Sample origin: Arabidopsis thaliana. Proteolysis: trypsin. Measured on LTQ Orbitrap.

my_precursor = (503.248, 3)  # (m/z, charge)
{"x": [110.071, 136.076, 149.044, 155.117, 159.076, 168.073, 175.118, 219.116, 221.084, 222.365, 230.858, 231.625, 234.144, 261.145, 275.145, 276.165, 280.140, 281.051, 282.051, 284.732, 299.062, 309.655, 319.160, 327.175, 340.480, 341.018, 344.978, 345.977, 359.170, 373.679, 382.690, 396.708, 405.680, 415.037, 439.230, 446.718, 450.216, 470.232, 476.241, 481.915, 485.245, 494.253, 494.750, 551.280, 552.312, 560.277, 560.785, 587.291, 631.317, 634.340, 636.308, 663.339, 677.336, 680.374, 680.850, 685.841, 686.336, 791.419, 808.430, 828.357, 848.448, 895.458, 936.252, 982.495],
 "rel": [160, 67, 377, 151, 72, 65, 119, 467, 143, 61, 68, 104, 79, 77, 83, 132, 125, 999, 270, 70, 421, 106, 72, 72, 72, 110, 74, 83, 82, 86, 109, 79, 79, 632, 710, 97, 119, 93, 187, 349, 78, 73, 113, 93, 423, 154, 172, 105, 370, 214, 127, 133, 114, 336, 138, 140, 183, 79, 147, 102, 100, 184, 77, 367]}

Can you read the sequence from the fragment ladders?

Precursor record: m/z 503.248 | charge 3+ | neutral mass 1506.722 Da.

The y ladder begins at 19.018 (water plus a proton) and is read from the C-terminus:
y1 175.118: +156.100 = R
y2 276.165: +101.047 = T
y3 439.230: +163.065 = Y
y4 552.312: +113.082 = L/I
y5 680.374: +128.062 = Q
y6 808.430: +128.056 = Q
y7 895.458: +87.028 = S
y8 982.495: +87.037 = S
From the end of the y ladder to the whole peptide (MH+): 525.23 = a gap, not read here

So far the sequence reads (525.23 Da)SSQQLYTR, with masses in place of the unread parts. Any L could be I.

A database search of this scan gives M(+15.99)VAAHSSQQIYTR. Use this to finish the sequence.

525.23 Da is M(+15.99)VAAH, whose residues add up to 525.237.
The peptide's calculated mass is 1506.725 Da.

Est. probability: 95%
Peaks accounted for:
175.118  y(1)
276.165  y(2)
439.230  y(3)
552.312  y(4)
680.374  y(5)
808.430  y(6)
895.458  y(7)
982.495  y(8)
560.277  y(9)²⁺
631.317  y(11)²⁺
680.850  y(12)²⁺
828.357  b(8)
663.339  y(5)-NH3
551.280  y(9)-H2O²⁺
587.291  y(10)-NH3²⁺
636.308  b(7)-CH4SO
405.680  b(8)-H2O²⁺
219.116  a(2)
481.915  p-CH4SO³⁺
280.140  internal AAH
110.071  immonium H
136.076  immonium Y